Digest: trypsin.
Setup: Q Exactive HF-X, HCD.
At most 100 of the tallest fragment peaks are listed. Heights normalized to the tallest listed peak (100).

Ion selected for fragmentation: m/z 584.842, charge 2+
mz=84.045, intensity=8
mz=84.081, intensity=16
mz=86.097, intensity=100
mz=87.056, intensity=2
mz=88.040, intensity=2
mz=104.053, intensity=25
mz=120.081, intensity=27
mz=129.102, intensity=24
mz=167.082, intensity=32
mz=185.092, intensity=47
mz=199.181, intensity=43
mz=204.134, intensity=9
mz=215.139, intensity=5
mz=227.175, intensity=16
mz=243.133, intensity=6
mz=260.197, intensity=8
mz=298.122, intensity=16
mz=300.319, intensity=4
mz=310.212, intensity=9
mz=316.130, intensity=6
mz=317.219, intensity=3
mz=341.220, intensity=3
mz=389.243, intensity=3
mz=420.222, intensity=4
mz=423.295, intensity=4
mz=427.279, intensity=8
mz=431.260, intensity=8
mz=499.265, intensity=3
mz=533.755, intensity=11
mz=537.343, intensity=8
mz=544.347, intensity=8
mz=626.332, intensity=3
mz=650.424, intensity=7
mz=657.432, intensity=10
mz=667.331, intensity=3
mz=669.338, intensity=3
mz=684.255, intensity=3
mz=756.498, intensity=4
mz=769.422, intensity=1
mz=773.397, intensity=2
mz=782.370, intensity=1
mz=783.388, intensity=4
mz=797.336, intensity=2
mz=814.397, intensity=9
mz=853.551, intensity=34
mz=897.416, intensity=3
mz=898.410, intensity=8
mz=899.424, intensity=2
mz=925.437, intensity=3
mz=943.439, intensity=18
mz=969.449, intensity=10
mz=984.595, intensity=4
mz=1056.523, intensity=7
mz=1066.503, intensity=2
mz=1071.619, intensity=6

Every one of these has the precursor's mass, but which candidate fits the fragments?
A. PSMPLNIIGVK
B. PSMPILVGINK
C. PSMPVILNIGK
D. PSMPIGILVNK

PSMPVILNIGK (C). The b and y ions that match come to 7 for A, 8 for B, 12 for C and 7 for D.

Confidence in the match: 99%
Annotated peaks: imm(L/I) at 86.097 | b2 at 185.092 | internal IL-CO at 199.181 | y8 at 853.551 | b2-H2O at 167.082 | imm(M) at 104.053 | y1-H2O at 129.102 | b3-H2O at 298.122 | internal IL at 227.175 | imm(K-NH3) at 84.081 | y6 at 657.432 | internal PVI at 310.212 | y2 at 204.134 | y4 at 431.260 | y8²⁺ at 427.279 | internal PVILN at 537.343 | y5 at 544.347 | internal PVILNI at 650.424 | b3 at 316.130 | y10 at 1071.619 | y9 at 984.595 | y7 at 756.498 | internal PVIL at 423.295 | y3 at 317.219 | internal ILN at 341.220 | imm(N) at 87.056